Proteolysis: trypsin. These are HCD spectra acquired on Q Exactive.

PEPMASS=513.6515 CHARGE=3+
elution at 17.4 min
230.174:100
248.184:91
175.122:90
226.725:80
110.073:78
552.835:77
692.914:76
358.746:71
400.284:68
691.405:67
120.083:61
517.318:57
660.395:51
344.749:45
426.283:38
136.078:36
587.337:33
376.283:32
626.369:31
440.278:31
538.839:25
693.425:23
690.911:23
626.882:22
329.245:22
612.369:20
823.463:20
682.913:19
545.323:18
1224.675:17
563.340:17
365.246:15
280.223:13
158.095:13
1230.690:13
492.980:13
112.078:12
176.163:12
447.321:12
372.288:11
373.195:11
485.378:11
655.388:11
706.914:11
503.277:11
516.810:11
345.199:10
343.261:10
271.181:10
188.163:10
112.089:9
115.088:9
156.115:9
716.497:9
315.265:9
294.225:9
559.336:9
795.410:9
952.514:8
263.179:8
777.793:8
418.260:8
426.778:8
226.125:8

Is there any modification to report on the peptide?
Modified: yes (a TMT 6/10/11-plex tag on the N-terminus and a TMT 6/10/11-plex tag on K1).

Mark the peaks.
112.089 -> immonium R-NH3 | 120.083 -> immonium F | 136.078 -> immonium Y | 158.095 -> y1-NH3 | 175.122 -> y1 | 226.125 -> internal PGA | 230.174 -> intact tag | 271.181 -> y2-NH3 | 294.225 -> b1++ | 358.746 -> b2++ | 373.195 -> internal PGAF | 418.260 -> y3-NH3 | 440.278 -> b3++ | 517.318 -> b5++ | 552.835 -> b6++ | 563.340 -> y5 | 626.369 -> b7++ | 660.395 -> y6 | 682.913 -> b8++ | 823.463 -> y7 | 952.514 -> y8

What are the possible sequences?
[TMT6plex]-K[TMT6plex]EYPGAFIR
Estimated confidence: firm, 99%
Other contenders: nothing close

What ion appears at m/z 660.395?
m/z 660.395: y6, the last 6 residues (PGAFIR), charge 1+.